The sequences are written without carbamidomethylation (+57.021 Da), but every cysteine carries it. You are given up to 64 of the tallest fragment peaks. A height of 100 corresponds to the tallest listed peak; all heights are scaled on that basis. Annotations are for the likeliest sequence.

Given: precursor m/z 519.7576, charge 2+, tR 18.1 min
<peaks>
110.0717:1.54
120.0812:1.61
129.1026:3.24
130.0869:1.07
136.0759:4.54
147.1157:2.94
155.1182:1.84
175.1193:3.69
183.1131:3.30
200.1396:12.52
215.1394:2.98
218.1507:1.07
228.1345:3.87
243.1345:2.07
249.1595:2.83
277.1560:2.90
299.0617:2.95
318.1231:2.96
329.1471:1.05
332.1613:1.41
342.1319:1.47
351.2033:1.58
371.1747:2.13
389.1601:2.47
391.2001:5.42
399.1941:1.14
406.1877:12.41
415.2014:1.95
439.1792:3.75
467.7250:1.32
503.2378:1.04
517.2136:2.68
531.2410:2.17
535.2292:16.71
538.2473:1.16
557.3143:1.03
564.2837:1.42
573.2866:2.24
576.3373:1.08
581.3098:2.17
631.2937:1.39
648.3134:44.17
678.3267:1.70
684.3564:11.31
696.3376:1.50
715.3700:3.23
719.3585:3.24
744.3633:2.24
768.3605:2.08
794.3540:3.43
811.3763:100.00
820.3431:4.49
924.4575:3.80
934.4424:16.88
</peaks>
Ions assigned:
ion	m/z
y6	811.38
y5	648.31
y4	535.23
a2	200.14
y3	406.19
b3	391.20
imm Y	136.08
b2	228.13
y7	924.46
y1	175.12
y6-NH3	794.35
internal-LE-CO	215.14
y2-NH3	318.12
internal-LY	277.16
internal-LY-CO	249.16
y4-H2O	517.21
y3-NH3	389.16
internal-LE	243.13
y5-NH3	631.29
Candidates: {"NLYLEACR": "99%"}
Molecular formula: C44H71N13O14S | Precursor mass error: +4.1 ppm | Matched intensity: 71% | Backbone bonds with an ion: 6 of 7 | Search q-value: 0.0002 | Source protein: NADH dehydrogenase [ubiquinone] 1 alpha subcomplex subunit 6 (PPAR00522_LOCUS435, A0A7S0UM40) | Measured neutral mass: 1037.501 Da | Order not shown by the fragments: A6-C7

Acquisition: Sample organism: Polytomella sp. SAG 198.80. Conditions of this sample: strain: SAG 198.80; material: cells; medium: HAP medium with acetate (1 gC/L); time: exponential growth phase. Digestion was done with trypsin. Mass spectrometer used: Q Exactive HF.